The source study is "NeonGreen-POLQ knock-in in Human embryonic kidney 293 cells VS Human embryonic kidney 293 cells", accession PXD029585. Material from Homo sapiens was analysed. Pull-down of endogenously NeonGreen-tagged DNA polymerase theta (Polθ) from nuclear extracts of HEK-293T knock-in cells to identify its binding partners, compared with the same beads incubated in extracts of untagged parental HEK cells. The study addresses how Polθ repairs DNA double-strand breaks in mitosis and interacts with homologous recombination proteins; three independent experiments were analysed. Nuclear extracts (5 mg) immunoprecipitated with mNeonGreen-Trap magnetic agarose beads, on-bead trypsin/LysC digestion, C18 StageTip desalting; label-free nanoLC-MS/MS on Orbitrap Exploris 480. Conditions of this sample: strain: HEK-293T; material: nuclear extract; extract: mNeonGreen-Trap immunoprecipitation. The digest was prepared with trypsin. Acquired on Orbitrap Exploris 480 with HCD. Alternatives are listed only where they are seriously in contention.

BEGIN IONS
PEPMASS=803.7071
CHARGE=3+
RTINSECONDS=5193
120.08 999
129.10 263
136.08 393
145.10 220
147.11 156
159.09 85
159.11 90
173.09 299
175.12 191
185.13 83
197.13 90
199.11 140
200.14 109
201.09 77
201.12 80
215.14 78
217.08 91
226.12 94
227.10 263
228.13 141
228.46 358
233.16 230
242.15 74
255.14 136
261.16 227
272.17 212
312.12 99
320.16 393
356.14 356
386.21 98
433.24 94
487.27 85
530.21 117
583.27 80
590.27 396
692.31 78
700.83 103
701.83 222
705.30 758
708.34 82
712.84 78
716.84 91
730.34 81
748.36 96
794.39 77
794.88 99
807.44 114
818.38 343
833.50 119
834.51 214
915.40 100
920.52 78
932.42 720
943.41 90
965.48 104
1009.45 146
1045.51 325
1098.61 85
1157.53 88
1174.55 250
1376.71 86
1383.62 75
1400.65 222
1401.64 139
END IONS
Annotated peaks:
120.08: imm F
145.10: a2
173.09: b2
175.12: y1
185.13: int LA
199.11: int PE-CO
200.14: int IN-CO
201.09: int AE
227.10: int PE
228.13: int IN
233.16: int FL-CO
255.14: y2-NH3
261.16: int FL
272.17: y2
320.16: b3
356.14: int PEE
386.21: y3
433.24: b4
487.27: y4
583.27: int PEEIN
590.27: y5
692.31: y12-NH3^2
700.83: y12^2
705.30: y6
730.34: b7-H2O
748.36: b7
818.38: y7
915.40: y8-NH3
932.42: y8
1009.45: b9
1045.51: y9
1157.53: y10-NH3
1174.55: y10
1383.62: y12-NH3
1400.65: y12
Call: TAFLAEDFNPEEINLDCTNPR (confidence 0.99)
Explained intensity: 69%
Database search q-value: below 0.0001
Organism: Homo sapiens
Order taken from the database: T1-A2, A5-D7, F8-N9, P10-E11